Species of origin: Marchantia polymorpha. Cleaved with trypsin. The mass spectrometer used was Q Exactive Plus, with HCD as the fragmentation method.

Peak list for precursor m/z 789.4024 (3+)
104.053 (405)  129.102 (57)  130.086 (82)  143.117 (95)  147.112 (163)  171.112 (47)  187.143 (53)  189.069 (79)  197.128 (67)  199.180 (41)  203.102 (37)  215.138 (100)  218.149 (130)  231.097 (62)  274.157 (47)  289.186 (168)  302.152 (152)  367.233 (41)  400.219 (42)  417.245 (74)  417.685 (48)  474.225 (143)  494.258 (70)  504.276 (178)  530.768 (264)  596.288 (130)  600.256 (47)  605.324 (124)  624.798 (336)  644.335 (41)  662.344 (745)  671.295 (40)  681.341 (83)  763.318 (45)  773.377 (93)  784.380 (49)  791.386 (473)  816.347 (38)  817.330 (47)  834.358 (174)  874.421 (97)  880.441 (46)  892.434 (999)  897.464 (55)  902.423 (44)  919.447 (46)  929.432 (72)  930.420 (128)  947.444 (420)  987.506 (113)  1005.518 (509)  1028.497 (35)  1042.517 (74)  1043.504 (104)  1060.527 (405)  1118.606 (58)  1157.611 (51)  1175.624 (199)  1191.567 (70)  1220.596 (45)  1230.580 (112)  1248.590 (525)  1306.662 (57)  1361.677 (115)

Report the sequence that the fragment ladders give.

Precursor m/z 789.4024 at 3+ works out to 2365.185 Da neutral mass.

y series, reading in from the C-terminus, initial value water plus a proton (19.018):
y1 147.112: +128.094 = K
y2 218.149: +71.037 = A
y3 289.186: +71.037 = A
y4 417.245: +128.059 = Q
y5 504.276: +87.031 = S
y6 605.324: +101.048 = T
y7 662.344: +57.020 = G
y8 791.386: +129.042 = E
y9 892.434: +101.048 = T
y10 1005.518: +113.084 = L/I
y11 1118.606: +113.088 = L/I
y12 1175.624: +57.018 = G
y13 1306.662: +131.038 = M
Step from the final y ion to the whole peptide (MH+): 1059.53 = a gap that this step does not resolve

Series: b; read from: N-terminus; start: a proton (1.007):
b(n) 763.318: +762.311 = a gap that this step does not resolve
b(n) 834.358: +71.040 = A
b(n) 947.444: +113.086 = L/I
b(n) 1060.527: +113.083 = L/I
b(n) 1191.567: +131.040 = M
b(n) 1248.590: +57.023 = G
b(n) 1361.677: +113.087 = L/I

Combined: <gap 762.311>ALLMGLLTEGTSQAAK. These steps give only the mass of each gap. Leu and Ile weigh the same, so both are written L.

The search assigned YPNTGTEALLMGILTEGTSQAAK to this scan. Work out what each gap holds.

YPNTGTE accounts for the 762.311 gap (calc. 762.318).
Calculated mass 2365.184 Da; observed 2365.185 Da.

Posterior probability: 90%
Alternative assignments: PYNTGTEALLMGILTEGTSQAAK 5%
Assigned peaks for the first candidate: 892.434 [y9] | 662.344 [y7] | 1248.590 [b12] | 1005.518 [y10] | 791.386 [y8] | 947.444 [b9] | 104.053 [Imm-M] | 1060.527 [b10] | 1175.624 [y12] | 504.276 [y5] | 834.358 [b8] | 289.186 [y3] | 147.112 [y1] | 302.152 [LMG internal] | 218.149 [y2] | 930.420 [b9-NH3] | 605.324 [y6] | 1361.677 [b13] | 987.506 [y10-H2O] | 1230.580 [b12-H2O] | 1043.504 [b10-NH3] | 215.138 [LT internal] | 874.421 [y9-H2O] | 143.117 [GI-CO internal] | 773.377 [y8-H2O] | 130.086 [y1-NH3] | 189.069 [MG internal] | 417.245 [y4] | 1042.517 [b10-H2O] | 929.432 [b9-H2O] | 494.258 [y10-H2O 2+] | 1191.567 [b11] | 197.128 [LT-H2O internal] | 231.097 [TE internal] | 1118.606 [y11] | 129.102 [y1-H2O] | 1306.662 [y13] | 187.143 [LT-CO internal] | 1157.611 [y12-H2O] | 171.112 [GI internal] | 600.256 [PNTGTE internal] | 817.330 [b8-NH3] | 919.447 [a9] | 763.318 [b7] | 1220.596 [a12] | 400.219 [y4-NH3] | 644.335 [y7-H2O] | 816.347 [b8-H2O] | 203.102 [TE-CO internal]